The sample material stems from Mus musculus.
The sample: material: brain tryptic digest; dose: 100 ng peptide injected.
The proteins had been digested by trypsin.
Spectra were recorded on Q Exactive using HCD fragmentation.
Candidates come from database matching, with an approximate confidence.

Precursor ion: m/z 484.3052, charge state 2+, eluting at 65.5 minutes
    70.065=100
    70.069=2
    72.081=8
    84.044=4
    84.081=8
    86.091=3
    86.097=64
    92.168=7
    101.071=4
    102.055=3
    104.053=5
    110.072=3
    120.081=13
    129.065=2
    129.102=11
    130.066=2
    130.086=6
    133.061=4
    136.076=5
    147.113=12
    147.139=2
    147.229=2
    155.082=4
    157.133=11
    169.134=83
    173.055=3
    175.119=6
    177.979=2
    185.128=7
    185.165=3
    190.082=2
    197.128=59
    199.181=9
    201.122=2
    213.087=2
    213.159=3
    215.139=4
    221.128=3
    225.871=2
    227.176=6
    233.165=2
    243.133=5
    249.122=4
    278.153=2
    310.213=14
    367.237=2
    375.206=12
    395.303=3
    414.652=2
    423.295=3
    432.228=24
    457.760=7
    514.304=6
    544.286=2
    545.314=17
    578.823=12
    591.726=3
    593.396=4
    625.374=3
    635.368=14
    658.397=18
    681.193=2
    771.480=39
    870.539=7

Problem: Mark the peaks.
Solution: 147.11 = y1, 278.15 = y2, 375.21 = y3, 432.23 = y4, 545.31 = y5, 658.40 = y6, 771.48 = y7, 197.13 = b2, 310.21 = b3, 423.30 = b4, 593.40 = b6, 129.10 = y1-H2O, 130.09 = y1-NH3, 169.13 = a2, 395.30 = a4, 155.08 = int(GP), 185.17 = int(VI-CO), 199.18 = int(II-CO), 213.16 = int(VI), 227.18 = int(II), 70.07 = Imm-P, 72.08 = Imm-V, 84.08 = Imm-K-NH3, 86.10 = Imm-L/I, 104.05 = Imm-M

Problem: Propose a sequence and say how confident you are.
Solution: PVIILGPMK (secure, 99%)

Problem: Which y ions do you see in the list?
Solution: y1, y2, y3, y4, y5, y6 and y7.